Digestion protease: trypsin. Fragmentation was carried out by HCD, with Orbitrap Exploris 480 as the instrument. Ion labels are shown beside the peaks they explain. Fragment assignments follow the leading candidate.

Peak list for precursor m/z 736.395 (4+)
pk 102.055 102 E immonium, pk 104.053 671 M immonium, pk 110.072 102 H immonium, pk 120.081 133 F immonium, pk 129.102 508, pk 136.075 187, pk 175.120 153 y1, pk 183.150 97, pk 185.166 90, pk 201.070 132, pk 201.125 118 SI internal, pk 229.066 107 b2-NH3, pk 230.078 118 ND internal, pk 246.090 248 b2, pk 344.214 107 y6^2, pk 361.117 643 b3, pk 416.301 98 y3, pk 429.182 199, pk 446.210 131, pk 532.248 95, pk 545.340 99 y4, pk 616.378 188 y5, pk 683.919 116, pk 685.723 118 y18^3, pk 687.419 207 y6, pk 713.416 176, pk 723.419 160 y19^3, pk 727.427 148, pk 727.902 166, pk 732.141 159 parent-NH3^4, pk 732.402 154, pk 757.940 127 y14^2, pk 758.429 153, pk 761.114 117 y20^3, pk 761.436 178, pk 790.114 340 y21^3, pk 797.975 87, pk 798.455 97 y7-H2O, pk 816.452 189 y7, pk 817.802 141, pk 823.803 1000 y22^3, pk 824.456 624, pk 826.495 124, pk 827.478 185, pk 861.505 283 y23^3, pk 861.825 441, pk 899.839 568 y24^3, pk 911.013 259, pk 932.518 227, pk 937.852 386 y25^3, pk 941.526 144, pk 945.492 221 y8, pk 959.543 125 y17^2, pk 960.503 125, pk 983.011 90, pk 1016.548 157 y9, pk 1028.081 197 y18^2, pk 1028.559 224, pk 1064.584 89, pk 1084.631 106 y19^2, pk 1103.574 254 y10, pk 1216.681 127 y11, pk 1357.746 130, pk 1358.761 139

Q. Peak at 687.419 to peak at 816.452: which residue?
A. The distance between the peaks is 129.033, which fits the residue mass of glutamate (E), 129.043.

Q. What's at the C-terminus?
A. It is arginine (R).

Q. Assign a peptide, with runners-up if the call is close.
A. MNDITSILHQFKKGLLSAEEAAEKIR (probable)

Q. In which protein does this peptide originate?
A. NCAIR mutase (PurE)-related protein-like protein (Amuc_1594, B2ULM7), residues 1 to 26.